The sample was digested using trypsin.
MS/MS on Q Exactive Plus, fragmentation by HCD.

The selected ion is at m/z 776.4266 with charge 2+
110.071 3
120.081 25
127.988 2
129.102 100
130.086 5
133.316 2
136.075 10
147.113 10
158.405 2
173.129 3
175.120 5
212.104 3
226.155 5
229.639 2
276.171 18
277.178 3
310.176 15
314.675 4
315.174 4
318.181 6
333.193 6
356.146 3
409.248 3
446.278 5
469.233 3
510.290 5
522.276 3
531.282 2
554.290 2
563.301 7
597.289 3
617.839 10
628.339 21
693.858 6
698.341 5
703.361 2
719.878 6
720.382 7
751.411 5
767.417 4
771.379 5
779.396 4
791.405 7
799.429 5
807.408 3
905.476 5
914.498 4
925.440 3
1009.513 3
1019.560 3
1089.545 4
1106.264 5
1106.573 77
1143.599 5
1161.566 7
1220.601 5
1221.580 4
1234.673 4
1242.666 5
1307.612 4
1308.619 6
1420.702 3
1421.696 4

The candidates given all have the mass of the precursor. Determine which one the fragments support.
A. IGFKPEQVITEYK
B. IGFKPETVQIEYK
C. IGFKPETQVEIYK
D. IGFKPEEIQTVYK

IGFKPEEIQTVYK, candidate D.

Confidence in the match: 99%
Peak identities: imm(F) 120.081, y1-18 129.102, y1-17 130.086, imm(Y) 136.075, y1 147.113, internal KP 226.155, internal FK 276.171, y2 310.176, b3 318.181, internal GFK 333.193, internal PEE 356.146, y3 409.248, b4 446.278, y4 510.290, b10-18^2 563.301, internal PEEIQ 597.289, y10^2 617.839, b12^2 703.361, y12^2 719.878, y12^2 13C 720.382, precursor-18^2 767.417, b8 914.498, y8 1009.513, y9-17 1089.545, y9 1106.573, b10 1143.599, y10 1234.673, b11 1242.666